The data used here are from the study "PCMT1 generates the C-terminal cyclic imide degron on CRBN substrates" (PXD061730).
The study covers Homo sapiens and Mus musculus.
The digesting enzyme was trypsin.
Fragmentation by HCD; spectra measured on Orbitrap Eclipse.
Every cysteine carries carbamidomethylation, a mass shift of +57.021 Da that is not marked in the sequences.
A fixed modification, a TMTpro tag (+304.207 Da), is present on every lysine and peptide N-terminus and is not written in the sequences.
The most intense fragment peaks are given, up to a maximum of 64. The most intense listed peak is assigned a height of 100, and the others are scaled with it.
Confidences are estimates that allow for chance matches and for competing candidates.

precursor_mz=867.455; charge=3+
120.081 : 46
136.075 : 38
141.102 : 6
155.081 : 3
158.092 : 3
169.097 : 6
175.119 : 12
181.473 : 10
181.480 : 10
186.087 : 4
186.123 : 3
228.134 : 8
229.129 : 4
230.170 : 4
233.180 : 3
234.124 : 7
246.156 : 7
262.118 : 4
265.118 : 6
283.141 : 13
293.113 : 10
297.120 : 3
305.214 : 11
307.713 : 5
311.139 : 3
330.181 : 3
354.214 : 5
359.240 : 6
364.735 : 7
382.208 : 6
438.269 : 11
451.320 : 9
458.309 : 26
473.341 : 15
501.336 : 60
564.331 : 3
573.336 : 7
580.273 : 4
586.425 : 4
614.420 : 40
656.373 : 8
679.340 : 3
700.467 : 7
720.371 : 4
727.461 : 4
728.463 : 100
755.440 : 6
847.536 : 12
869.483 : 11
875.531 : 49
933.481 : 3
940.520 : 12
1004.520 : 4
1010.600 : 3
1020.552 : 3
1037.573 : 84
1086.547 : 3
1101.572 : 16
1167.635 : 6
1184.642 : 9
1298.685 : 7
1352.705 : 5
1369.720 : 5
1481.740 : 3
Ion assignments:
y1 +R	175.12
y2 +A	246.16
y3 +I	359.24
y4 +V	458.31
y5 +D	573.34
y6 +M(ox)	720.37
y8 +NV	933.48
y9 +A	1004.52
y10 +P	1101.57
b2 +PV	501.34
b3 +L	614.42
b4 +N	728.46
b5 +F	875.53
b7 +YE	1167.64
b9 +AN	1352.71
y1-NH3	158.09
y2-NH3	229.13
y6-CH4SO	656.37
y7-CH4SO	755.44
y8-CH4SO	869.48
y9-CH4SO	940.52
y10-CH4SO	1037.57
y11-CH4SO	1184.64
y12-CH4SO	1298.69
y13-CH4SO	1369.72
a2	473.34
a3	586.43
a4	700.47
a5	847.54
int PA-CO	141.10
int PA	169.10
int AN	186.09
int LN	228.13
int NF-CO	234.12
int NF	262.12
int YE-CO	265.12
int PAN	283.14
int YE	293.11
int FY	311.14
int PANV	382.21
immonium F	120.08
immonium Y	136.08
intact tag	305.21
Ranking: {"PVLNFYEANFPANVM(ox)DVIAR": "firm, 99%"}
Chemical formula: C113[13C]7H183N27[15N]2O33S; Calculated mass: 2599.3429 Da; Intensity explained: 88%; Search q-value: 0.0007; Order taken from the database: P1-V2, Y6-E7, A8-N9, N13-V14